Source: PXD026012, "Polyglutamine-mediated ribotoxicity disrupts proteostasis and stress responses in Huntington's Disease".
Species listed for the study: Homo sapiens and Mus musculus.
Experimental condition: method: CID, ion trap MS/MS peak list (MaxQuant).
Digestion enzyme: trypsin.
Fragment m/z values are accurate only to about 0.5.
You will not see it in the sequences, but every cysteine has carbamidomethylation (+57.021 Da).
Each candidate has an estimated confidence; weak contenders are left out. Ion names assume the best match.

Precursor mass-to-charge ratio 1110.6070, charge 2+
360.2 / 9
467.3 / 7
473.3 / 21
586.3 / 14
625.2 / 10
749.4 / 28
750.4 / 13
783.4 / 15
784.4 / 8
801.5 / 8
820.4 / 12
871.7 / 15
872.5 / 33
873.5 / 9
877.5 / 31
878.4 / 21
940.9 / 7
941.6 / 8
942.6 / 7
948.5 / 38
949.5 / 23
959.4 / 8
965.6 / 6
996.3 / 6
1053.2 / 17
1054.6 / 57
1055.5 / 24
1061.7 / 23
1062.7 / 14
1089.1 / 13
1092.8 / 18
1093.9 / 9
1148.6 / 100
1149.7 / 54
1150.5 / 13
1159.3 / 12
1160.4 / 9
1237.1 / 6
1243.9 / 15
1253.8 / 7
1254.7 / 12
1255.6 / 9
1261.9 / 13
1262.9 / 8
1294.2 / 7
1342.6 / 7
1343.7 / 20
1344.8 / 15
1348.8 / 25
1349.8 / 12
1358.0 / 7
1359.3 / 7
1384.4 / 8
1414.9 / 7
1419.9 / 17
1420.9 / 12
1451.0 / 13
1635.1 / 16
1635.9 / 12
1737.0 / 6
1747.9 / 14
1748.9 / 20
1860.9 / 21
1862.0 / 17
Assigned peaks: y3 (360.2) | y4 (473.3) | y6 (749.4) | y7 (877.5) | y8 (948.5) | y9 (1061.7) | y10 (1148.6) | y11 (1261.9) | y12 (1348.8) | y13 (1419.9) | b8 (801.5) | b9 (872.5) | b10 (959.4) | b14 (1343.7) | b17 (1747.9) | b18 (1860.9) | b4-H2O (467.3) | b6-H2O (625.2) | b8-H2O (783.4) | b10-H2O (941.6) | b11-H2O (1054.6) | b13-H2O (1254.7) | b5 or y5 (586.3) | y6 iso1 (750.4) | b9 iso1 (873.5) | y7 iso1 (878.4) | y8 iso1 (949.5) | y9 iso1 (1062.7) | y10 iso1 (1149.7) | y11 iso1 (1262.9) | b14 iso1 (1344.8) | y12 iso1 (1349.8) | y13 iso1 (1420.9) | b18 iso1 (1862.0)
Interpretation: [Carbamyl]-QVTITGSAASISLAQYLINAR - 0.90
Modified residues: carbamylation on the N-terminus | Theoretical neutral mass: 2219.1910 Da | Bond coverage: 10 of 20 | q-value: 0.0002 | Species: Homo sapiens | Order not fixed by the main ion series: Q1-A8, Y16-L17, N19-R21